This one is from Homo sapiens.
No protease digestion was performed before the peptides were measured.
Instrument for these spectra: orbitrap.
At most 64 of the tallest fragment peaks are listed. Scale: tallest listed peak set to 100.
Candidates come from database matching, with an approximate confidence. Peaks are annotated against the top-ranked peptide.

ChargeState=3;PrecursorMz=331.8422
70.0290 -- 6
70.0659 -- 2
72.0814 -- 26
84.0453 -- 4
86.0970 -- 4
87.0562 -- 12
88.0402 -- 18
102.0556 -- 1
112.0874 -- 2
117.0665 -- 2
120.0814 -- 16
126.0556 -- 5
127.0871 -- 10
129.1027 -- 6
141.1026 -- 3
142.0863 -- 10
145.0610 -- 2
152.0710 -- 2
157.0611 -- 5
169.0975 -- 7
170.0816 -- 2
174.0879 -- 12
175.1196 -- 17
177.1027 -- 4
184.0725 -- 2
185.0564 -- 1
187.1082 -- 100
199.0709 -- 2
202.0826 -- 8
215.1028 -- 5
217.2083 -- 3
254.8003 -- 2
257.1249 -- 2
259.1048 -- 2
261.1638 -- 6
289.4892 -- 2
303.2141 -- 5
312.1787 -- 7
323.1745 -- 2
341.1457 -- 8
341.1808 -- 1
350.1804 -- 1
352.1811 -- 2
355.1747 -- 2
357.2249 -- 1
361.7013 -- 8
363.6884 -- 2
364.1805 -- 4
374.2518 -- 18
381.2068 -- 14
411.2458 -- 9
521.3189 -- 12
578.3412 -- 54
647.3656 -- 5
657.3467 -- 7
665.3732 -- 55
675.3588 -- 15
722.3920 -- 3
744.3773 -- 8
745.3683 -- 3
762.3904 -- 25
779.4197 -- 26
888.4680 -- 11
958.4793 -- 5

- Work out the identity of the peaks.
  175.1196 y1 +R, 303.2141 y2 +K, 374.2518 y3 +A, 521.3189 y4 +F, 261.1638 y4^2, 578.3412 y5 +G, 665.3732 y6 +S, 779.4197 y7 +N, 215.1028 b2 +DV, 357.2249 y3-NH3, 647.3656 y6-H2O, 762.3904 y7-NH3, 381.2068 y7-H2O^2, 88.0402 a1, 187.1082 a2, 117.0665 SG-CO internal, 145.0610 SG internal, 174.0879 NS-CO internal, 184.0725 NS-H2O internal, 202.0826 NS internal, 259.1048 NSG internal, 72.0814 imm V, 87.0562 imm N, 112.0874 imm R-NH3, 120.0814 imm F

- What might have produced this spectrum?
  DVNSGFAKR
Confidence: firm

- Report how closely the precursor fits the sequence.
  Calculated m/z: 331.8419; error: +0.8 ppm.

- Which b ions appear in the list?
  b2.

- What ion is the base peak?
  The ion at m/z 187.1082 is a2, corresponding to the first 2 residues (DV), charge 1+, minus CO.

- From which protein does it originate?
  Kinesin-like protein KIF18A (KIF18A, Q8NI77), residues 845 to 853.